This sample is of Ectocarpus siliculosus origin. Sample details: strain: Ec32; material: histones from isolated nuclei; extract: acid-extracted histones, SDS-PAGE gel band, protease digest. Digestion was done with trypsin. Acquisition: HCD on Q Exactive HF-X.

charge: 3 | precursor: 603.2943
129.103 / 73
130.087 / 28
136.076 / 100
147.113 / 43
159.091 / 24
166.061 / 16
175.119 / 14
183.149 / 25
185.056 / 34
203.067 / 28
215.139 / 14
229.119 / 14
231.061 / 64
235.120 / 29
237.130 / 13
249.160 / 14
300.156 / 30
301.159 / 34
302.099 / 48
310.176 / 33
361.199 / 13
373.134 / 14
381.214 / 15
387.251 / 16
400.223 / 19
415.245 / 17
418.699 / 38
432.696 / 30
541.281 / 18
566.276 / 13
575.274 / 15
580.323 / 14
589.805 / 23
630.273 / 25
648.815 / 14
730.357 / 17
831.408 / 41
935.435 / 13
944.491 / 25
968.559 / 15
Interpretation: DDAAKEPHLTAFMAYK
How sure: firm
Alternatives: none close
Modifications: none | Elemental formula: C81H122N20O25S | Monoisotopic mass: 1806.8611 Da | Precursor mass error: +0.0 ppm | Share of listed intensity explained: 65% | Bonds covered: 12 of 15 | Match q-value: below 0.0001 | Protein match: Ribosomal protein L3 (Esi_0110_0046, D7FHR5) | Species: Ectocarpus siliculosus | Neutral mass: 1806.861 Da | Stretches of unproven order: K5-E6, A11-F12
Marked peaks:
y1-H2O: 129.103
y1-NH3: 130.087
imm. Y: 136.076
y1: 147.113
a2: 203.067
LT internal: 215.139
b2: 231.061
PH internal: 235.120
b3: 302.099
y2: 310.176
b4: 373.134
y3: 381.214
b8++: 432.696
y9++: 541.281
b11-H2O++: 566.276
y10++: 589.805
b6: 630.273
b12++: 648.815
y6: 730.357
y7: 831.408
y8: 944.491